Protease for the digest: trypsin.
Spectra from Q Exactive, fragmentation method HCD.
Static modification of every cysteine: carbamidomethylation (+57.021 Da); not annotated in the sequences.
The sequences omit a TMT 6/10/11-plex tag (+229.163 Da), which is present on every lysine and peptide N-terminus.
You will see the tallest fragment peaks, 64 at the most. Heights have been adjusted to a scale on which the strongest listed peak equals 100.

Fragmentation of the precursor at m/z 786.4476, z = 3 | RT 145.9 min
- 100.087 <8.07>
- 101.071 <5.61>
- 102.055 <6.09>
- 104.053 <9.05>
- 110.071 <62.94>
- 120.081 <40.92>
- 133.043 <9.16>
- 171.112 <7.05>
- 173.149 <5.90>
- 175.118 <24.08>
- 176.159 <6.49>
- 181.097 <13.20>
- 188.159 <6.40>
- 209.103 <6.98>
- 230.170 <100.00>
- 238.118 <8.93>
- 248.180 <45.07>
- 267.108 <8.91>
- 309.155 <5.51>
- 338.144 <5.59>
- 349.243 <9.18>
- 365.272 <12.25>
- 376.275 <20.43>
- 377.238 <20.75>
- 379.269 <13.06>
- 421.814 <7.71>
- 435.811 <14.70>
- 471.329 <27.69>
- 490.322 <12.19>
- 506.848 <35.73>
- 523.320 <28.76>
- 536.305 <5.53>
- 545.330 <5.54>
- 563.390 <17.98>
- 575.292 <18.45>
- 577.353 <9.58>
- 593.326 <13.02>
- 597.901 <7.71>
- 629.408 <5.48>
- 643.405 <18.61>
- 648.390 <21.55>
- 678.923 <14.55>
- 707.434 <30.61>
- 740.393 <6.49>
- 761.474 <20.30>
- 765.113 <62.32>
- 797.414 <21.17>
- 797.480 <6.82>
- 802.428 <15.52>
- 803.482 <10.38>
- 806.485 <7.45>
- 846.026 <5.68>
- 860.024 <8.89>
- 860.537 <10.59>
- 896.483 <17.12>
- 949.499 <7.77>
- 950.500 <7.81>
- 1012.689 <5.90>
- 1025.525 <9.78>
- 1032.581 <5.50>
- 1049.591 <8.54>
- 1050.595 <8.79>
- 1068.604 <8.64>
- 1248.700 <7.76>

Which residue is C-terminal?
Arginine [R].

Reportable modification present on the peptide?
Yes, list oxidation on M16.

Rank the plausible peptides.
FLSAIVSSVDKIPYGM[Oxidation]R
Conf.: very high, 99%

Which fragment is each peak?
* 104.053 = imm. M
* 120.081 = imm. F
* 175.118 = y1
* 230.170 = whole tag
* 349.243 = a1
* 377.238 = b1
* 490.322 = b2
* 575.292 = y5-CH4SO
* 577.353 = b3
* 648.390 = b4
* 740.393 = y11-H2O++
* 761.474 = b5
* 765.113 = precursor-CH4SO+++
* 803.482 = b11++
* 860.024 = b12++
* 860.537 = b6
* 1248.700 = b10

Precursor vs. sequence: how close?
Theory gives m/z 786.4483; the error is then -0.9 ppm.

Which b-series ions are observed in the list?
b1, b2, b3, b4, b5, b6, b10, b11 and b12.